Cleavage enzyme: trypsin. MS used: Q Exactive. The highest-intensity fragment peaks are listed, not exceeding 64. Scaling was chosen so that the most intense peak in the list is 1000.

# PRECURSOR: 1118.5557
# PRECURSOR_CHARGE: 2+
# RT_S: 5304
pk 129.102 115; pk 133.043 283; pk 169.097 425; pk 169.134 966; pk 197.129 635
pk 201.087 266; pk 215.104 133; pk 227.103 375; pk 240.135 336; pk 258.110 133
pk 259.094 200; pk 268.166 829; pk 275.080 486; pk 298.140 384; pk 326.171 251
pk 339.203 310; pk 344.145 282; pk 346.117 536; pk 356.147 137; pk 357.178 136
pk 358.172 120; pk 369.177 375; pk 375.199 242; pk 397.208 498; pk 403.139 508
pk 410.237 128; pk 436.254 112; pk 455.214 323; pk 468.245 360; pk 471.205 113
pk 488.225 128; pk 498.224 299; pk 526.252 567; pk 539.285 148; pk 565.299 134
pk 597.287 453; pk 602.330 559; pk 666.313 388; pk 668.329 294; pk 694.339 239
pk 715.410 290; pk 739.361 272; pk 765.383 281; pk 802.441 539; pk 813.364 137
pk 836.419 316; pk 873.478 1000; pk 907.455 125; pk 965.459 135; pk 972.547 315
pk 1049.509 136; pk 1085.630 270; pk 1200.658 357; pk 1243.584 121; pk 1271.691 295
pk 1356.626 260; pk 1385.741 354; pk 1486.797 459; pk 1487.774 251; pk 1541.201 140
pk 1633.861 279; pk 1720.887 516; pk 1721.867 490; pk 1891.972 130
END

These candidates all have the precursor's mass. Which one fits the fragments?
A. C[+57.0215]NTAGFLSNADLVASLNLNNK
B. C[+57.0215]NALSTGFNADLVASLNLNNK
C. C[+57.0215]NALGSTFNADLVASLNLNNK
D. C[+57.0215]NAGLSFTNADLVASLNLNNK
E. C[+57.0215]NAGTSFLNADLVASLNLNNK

The answer is C[+57.0215]NAGLSFTNADLVASLNLNNK, option D. Looking at matched b and y ions, we get 11 for A, 12 for B, 14 for C, 16 for D and 13 for E.

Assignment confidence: near certain
What each peak is:
y1-H2O	129.102
a1	133.043
b2	275.080
b3	346.117
y3-NH3	358.172
y3	375.199
b4	403.139
y5	602.330
y6	715.410
y7	802.441
y8	873.478
y9	972.547
y10	1085.630
y11	1200.658
y12	1271.691
y13	1385.741
y14	1486.797
y15	1633.861
y16	1720.887